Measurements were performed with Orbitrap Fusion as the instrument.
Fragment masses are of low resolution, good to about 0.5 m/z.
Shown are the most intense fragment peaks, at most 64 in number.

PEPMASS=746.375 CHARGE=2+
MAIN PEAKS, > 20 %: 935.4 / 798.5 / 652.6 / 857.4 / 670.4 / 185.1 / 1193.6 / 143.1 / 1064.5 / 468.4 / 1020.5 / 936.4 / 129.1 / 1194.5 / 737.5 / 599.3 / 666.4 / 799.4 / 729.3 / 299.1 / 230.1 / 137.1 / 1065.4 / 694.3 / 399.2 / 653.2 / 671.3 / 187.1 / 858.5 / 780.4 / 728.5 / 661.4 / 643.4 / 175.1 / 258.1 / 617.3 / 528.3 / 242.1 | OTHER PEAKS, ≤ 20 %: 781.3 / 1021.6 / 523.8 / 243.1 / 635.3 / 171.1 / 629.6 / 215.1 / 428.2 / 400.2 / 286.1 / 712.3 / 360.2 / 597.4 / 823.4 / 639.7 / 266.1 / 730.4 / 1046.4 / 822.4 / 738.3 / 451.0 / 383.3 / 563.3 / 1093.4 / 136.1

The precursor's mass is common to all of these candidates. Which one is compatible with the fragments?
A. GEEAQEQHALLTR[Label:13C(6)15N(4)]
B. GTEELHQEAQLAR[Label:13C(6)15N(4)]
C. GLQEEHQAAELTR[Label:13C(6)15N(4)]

Choice C (GLQEEHQAAELTR[Label:13C(6)15N(4)]).

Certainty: 0.99
Peaks accounted for: 143.1 -> a2 | 171.1 -> b2 | 185.1 -> y1 | 286.1 -> y2 | 299.1 -> b3 | 399.2 -> y3 | 428.2 -> b4 | 468.4 -> y8++ | 528.3 -> y4 | 597.4 -> y10++ | 599.3 -> y5 | 661.4 -> y11++ | 670.4 -> y6 | 671.3 -> y6 M+1 | 694.3 -> b6 | 737.5 -> precursor-H2O++ | 780.4 -> y7-H2O | 798.5 -> y7 | 799.4 -> y7 M+1 | 822.4 -> b7 | 935.4 -> y8 | 936.4 -> y8 M+1 | 1064.5 -> y9 | 1065.4 -> y9 M+1 | 1093.4 -> b10 | 1193.6 -> y10 | 1194.5 -> y10 M+1